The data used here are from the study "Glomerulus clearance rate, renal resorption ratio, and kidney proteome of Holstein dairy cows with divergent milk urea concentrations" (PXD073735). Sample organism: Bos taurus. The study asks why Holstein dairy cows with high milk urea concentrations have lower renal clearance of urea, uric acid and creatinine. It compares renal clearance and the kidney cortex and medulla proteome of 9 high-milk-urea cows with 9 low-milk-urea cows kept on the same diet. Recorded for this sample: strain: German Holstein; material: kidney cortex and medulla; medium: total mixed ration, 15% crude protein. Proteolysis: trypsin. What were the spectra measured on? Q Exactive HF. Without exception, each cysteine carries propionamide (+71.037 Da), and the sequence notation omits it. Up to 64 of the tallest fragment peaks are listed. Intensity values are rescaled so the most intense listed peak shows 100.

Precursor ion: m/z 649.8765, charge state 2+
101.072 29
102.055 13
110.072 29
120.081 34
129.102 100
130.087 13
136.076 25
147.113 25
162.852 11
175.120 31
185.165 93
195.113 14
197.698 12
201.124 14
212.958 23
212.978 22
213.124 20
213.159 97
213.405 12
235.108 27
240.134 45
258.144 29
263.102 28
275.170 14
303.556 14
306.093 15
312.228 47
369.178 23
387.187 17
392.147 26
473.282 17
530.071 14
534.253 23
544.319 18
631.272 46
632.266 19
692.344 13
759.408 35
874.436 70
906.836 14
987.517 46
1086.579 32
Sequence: LVVLDSQAGQIR, 0.99
Theoretical neutral mass: 1297.7354 Da
Mass error: +2.3 ppm
Protein match: Pleckstrin homology-like domain family B member 1 (PHLDB1, G3N336)
Organism: Bos taurus
Residues the ladder does not order: L1-V2, S6-Q7, G9-I11
Peak labels: [(213.159, "b2"), (185.165, "a2"), (874.436, "y8"), (312.228, "b3"), (987.517, "y9"), (759.408, "y7"), (1086.579, "y10"), (175.120, "y1"), (101.072, "imm. Q"), (544.319, "y5"), (473.282, "y4")]